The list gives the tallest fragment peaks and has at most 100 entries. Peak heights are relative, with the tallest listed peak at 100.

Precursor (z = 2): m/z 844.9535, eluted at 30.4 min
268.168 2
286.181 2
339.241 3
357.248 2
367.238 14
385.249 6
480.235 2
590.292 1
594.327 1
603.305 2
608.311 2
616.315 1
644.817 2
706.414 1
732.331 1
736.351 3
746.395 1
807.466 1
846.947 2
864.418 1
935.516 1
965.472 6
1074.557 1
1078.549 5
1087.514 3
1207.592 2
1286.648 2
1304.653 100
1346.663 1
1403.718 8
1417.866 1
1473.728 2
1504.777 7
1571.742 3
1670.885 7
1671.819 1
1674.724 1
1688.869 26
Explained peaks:
y(5): 608.31
y(6) +Q: 736.35
y(7) +Q: 864.42
y(8) +T: 965.47
y(9) +L: 1078.55
y(10) +E: 1207.59
y(11) +P: 1304.65
y(12) +V: 1403.72
y(13) +T: 1504.78
b(3) +ALT: 286.18
b(4) +V: 385.25
y(5)-18: 590.29
y(11)-18: 1286.65
b(3)-18: 268.17
b(4)-18: 367.24
b(7)-18: 706.41
b(8)-18: 807.47
b(9)-18: 935.52
a(4): 357.25
Interpretation: ALTVPELTQQQFDAK (confident)
Modified residues: none
Chemical formula: C75H121N19O25
Calculated monoisotopic mass: 1687.8781 Da
Intensity explained: 73%
Bonds covered: 9 of 14
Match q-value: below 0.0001
Precursor neutral mass: 1687.892 Da
Order taken from the database: A1-L2, Q11-K15

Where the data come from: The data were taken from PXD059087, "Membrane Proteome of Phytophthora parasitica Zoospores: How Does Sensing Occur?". Biological source: Phytophthora nicotianae. The study asks which membrane proteins of Phytophthora parasitica zoospores could mediate environmental sensing, and whether they are polarized between flagella and cell body. Flagella and cell bodies were separated by vortexing, enriched for membrane proteins, gel-fractionated into bands and analysed by label-free LC-MS/MS in four biological replicates per fraction. For digestion, trypsin was used. MS used: timsTOF Pro.